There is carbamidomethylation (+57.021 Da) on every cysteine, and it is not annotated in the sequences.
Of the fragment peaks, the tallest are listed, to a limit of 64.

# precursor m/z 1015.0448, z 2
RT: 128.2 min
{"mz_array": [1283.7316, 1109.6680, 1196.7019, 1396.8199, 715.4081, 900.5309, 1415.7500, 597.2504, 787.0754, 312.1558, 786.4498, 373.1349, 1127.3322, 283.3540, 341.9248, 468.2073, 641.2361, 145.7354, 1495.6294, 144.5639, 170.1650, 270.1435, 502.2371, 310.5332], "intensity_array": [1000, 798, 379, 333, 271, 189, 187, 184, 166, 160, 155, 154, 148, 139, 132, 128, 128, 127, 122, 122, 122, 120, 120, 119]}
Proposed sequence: ESSSLEISSPLLAGQILER
Posterior probability: 90%
Mods: none | Molecular formula: C87H149N23O32 | Monoisotopic mass: 2028.0739 Da | Mass error: +0.6 ppm | Intensity explained: 56% | Neutral mass: 2028.075 Da | Order not shown by the fragments: E1-E6, P10-L12, G14-R19
Peaks accounted for: 373.1349 b4-H2O; 715.4081 y6; 786.4498 y7; 1109.6680 y10; 1196.7019 y11; 1283.7316 y12; 1396.8199 y13

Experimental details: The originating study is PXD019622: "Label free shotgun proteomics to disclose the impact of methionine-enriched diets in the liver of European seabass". Organism: Dicentrarchus labrax. Recorded for this sample: material: liver; time: 85 days of feeding. Peptides were generated by digestion with trypsin. The instrument was Q Exactive.